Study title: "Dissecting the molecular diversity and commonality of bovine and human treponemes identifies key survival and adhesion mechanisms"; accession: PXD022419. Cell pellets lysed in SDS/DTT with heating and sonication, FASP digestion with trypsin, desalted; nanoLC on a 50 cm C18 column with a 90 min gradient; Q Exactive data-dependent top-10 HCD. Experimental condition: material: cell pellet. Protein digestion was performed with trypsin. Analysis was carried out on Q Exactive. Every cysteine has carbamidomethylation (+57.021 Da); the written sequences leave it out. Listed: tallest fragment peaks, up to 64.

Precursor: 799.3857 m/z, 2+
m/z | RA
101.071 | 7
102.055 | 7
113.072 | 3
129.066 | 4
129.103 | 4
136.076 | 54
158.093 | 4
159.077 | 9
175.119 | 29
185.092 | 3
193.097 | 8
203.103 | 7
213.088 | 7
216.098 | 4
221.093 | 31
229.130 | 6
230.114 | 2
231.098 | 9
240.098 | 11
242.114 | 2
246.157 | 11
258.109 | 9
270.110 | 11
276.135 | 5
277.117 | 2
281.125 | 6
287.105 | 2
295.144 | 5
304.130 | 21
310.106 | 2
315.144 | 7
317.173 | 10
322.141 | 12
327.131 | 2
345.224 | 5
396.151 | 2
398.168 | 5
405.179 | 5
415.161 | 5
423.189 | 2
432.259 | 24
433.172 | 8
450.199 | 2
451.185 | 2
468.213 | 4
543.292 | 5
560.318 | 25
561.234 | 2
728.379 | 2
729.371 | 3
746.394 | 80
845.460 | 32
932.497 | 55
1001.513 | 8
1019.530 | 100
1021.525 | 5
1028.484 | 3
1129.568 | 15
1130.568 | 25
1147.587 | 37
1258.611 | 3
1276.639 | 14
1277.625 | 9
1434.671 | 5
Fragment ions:
175.119  y_1
246.157  y_2
345.224  y_3
432.259  y_4
560.318  y_5
746.394  y_6
845.460  y_7
932.497  y_8
1019.530  y_9
1147.587  y_10
1276.639  y_11
221.093  b_2
322.141  b_3
451.185  b_4
158.093  y_1-17
229.130  y_2-17
543.292  y_5-17
728.379  y_6-18
729.371  y_6-17
1001.513  y_9-18
1129.568  y_10-18
1130.568  y_10-17
1258.611  y_11-18
304.130  b_3-18
433.172  b_4-18
561.234  b_5-18
193.097  a_2
423.189  a_4
159.077  internal GT
203.103  internal TE-28
213.088  internal TE-18
216.098  internal QS
230.114  internal EQ-28
231.098  internal TE
240.098  internal EQ-18
258.109  internal EQ
315.144  internal WQ
101.071  Imm-Q
102.055  Imm-E
136.076  Imm-Y
Hits:
#1 YGTEQSSVWQSVAR - 99%
Mods: none; Elemental formula: C69H104N20O24; Error: +2.3 ppm; Matched intensity: 87%; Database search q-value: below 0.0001; Observed mass: 1596.757 Da; Order taken from the database: Y1-G2